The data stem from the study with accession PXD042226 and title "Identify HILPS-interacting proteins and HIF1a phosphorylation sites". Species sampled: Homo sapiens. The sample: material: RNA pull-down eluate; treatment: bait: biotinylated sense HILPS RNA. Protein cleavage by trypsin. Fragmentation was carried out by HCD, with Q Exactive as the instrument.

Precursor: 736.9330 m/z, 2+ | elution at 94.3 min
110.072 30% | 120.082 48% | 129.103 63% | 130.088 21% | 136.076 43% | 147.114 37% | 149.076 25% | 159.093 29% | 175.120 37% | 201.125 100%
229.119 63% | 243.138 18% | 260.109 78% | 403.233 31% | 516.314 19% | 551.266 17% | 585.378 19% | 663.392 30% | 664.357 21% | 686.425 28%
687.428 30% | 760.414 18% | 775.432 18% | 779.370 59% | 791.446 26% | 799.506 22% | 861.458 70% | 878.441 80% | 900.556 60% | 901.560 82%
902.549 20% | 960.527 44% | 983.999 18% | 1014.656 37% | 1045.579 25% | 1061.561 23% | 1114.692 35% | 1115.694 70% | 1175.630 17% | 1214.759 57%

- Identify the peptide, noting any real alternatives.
  MQVTITLTSPIIR
Posterior probability: 99%

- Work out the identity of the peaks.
  175.12 -> y1+, 260.11 -> b2+, 585.38 -> y5+, 686.43 -> y6+, 799.51 -> y7+, 900.56 -> y8+, 1114.69 -> y10+
Apparently also in the isolation window: LGEHNIDVLEGNEQFINAAK (3+, m/z 737.71): 147.11 -> y1+, 403.23 -> y4+, 516.31 -> y5+, 663.39 -> y6+, 779.37 -> b7+, 791.45 -> y7+, 878.44 -> b8+